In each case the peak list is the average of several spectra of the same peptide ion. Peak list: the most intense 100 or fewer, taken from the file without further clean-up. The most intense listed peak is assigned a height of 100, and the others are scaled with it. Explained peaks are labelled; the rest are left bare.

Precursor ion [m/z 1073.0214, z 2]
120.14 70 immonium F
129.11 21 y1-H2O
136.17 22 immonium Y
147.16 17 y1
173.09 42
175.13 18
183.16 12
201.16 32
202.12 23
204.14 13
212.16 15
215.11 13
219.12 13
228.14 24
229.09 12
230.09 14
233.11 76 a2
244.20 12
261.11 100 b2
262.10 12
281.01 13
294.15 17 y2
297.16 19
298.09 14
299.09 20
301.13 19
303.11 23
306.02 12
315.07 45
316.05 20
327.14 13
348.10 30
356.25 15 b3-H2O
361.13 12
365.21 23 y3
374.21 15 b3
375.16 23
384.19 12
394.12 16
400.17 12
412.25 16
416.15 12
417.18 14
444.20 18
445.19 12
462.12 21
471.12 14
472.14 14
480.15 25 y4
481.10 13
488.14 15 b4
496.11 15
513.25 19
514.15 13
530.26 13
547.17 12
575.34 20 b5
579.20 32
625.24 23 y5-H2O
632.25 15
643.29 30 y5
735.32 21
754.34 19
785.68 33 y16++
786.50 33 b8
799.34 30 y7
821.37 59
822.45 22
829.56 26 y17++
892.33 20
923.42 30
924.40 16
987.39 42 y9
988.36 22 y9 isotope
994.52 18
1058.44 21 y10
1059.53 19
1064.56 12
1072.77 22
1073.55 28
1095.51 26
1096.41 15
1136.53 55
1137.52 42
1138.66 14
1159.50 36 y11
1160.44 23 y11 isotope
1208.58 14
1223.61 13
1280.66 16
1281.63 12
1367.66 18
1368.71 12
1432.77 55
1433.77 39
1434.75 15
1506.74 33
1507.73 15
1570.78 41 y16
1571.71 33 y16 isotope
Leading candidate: LFINSPGGSITAGMGVYDAM[Oxidation]K (high)
PTMs: oxidation on M20
Elemental formula: C94H149N23O30S2
Monoisotopic mass: 2144.0282 Da
Matched intensity: 36%
Bonds covered: 14 of 20

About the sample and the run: Source species: Zea mays. The technique used to fragment the peptides was HCD. Fragment m/z values are accurate only to about 0.5.